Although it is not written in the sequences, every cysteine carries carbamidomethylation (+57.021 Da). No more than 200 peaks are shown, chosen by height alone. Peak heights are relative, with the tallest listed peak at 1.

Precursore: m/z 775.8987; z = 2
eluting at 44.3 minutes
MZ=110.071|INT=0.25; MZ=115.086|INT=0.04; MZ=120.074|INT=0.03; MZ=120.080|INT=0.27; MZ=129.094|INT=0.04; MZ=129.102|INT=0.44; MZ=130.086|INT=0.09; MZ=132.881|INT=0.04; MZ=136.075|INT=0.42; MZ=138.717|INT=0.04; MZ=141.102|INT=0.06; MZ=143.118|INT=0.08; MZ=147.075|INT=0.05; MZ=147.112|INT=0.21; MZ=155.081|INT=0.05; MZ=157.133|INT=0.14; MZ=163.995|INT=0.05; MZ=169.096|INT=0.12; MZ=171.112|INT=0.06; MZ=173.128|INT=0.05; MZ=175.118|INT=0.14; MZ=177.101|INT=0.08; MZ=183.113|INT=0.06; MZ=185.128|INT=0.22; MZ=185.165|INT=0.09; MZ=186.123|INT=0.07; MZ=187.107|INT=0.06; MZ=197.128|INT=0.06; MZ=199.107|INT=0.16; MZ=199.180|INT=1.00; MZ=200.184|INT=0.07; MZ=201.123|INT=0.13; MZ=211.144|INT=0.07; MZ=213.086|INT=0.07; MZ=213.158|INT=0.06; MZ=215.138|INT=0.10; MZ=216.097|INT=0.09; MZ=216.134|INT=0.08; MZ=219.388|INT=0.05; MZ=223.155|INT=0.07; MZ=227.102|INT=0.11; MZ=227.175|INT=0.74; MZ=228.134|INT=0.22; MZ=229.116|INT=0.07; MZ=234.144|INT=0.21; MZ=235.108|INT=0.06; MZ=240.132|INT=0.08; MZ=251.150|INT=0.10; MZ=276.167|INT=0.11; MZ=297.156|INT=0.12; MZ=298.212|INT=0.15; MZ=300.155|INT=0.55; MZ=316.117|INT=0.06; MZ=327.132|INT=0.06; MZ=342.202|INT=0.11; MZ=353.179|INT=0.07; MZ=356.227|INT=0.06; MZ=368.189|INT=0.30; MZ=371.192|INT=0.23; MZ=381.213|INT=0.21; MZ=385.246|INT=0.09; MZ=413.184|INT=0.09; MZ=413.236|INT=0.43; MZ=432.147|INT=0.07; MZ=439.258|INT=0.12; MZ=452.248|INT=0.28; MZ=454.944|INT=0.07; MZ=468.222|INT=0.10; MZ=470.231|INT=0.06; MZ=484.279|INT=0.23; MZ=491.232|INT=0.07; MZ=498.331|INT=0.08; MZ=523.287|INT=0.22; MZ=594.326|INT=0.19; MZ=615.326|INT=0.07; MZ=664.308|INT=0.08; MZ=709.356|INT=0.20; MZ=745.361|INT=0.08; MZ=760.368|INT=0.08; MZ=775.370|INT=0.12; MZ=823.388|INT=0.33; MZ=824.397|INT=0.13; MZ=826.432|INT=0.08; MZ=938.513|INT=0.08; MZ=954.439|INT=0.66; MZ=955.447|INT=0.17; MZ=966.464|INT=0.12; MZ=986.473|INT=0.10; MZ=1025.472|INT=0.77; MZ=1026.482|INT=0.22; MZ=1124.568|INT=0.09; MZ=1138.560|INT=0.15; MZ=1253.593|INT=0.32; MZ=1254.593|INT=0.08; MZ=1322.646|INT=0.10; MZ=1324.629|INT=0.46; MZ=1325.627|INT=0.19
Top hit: ILADLAMNDAAAFSK (firm)
Mods: none
Elemental formula: C68H111N17O22S
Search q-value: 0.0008
Species: Pseudoramibacter alactolyticus
Order taken from the database: none
Assigned peaks: F immonium = 120.08 | y1-H2O = 129.10 | y1-NH3 = 130.09 | y1 = 147.11 | internal LA-CO = 157.13 | internal LA = 185.13 | a2 = 199.18 | a2 isotope = 200.18 | internal DL-CO = 201.12 | y2-H2O = 216.13 | b2 = 227.18 | internal DL = 229.12 | y2 = 234.14 | internal FS = 235.11 | b3 = 298.21 | internal LAD = 300.16 | internal ADLA = 371.19 | y3 = 381.21 | a4 = 385.25 | b4 = 413.24 | y4 = 452.25 | y5 = 523.29 | y6 = 594.33 | y7 = 709.36 | y8 = 823.39 | y8 isotope = 824.40 | y9 = 954.44 | y9 isotope = 955.45 | y10 = 1025.47 | y10 isotope = 1026.48 | y11 = 1138.56 | y12 = 1253.59 | y12 isotope = 1254.59 | y13 = 1324.63 | y13 isotope = 1325.63

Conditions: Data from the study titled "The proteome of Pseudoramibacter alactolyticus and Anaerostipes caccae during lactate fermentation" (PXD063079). The study's record names Anaerostipes caccae and Pseudoramibacter alactolyticus. Experimental condition: material: cells; time: mid-exponential phase. Peptides were generated by digestion with trypsin. The spectra come from Q Exactive, and fragmentation was by HCD.